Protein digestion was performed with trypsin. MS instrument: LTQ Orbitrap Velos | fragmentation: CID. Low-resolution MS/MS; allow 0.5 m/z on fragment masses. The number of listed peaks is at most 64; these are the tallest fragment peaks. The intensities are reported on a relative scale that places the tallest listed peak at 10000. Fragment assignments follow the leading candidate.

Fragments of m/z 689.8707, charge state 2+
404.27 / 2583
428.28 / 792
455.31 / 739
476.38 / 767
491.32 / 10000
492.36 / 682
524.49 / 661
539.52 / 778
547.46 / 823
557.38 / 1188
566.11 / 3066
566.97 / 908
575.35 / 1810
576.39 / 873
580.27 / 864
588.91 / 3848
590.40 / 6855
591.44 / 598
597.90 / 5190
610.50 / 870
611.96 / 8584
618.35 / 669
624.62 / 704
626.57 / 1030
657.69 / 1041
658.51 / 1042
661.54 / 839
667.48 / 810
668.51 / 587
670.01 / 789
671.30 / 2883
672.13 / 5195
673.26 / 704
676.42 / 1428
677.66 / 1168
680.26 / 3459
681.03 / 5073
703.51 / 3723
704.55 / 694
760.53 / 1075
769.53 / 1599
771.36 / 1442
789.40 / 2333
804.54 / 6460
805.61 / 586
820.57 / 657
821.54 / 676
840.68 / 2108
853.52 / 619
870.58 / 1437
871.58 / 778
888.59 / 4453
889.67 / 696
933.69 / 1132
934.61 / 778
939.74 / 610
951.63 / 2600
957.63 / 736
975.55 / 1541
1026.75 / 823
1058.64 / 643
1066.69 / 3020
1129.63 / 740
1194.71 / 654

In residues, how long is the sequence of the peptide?
13 residues in total.

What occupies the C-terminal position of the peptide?
R, that is, arginine.

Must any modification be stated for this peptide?
No, none to report.

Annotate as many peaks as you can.
404.27 [y4], 491.32 [y5 +S], 590.40 [y6 +V], 703.51 [y7 +L], 804.54 [y8 +T], 951.63 [y9 +F], 476.38 [y9++], 1066.69 [y10 +D], 1194.71 [y11 +Q], 597.90 [y11++], 428.28 [b4], 575.35 [b5 +F], 676.42 [b6 +T], 789.40 [b7 +L], 888.59 [b8 +V], 975.55 [b9 +S], 557.38 [b5-H2O], 870.58 [b8-H2O], 957.63 [b9-H2O], 1058.64 [b10-H2O], 1129.63 [b11-H2O], 681.03 [p-H2O++], 492.36 [y5 13C], 576.39 [b5 13C], 591.44 [y6 13C], 704.55 [y7 13C], 805.61 [y8 13C], 889.67 [b8 13C]

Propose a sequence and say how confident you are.
LAQDFTLVSTAGR - almost certain

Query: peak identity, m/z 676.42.
It is b6 at m/z 676.42: the first 6 residues (LAQDFT), charge 1+.

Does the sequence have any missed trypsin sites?
No.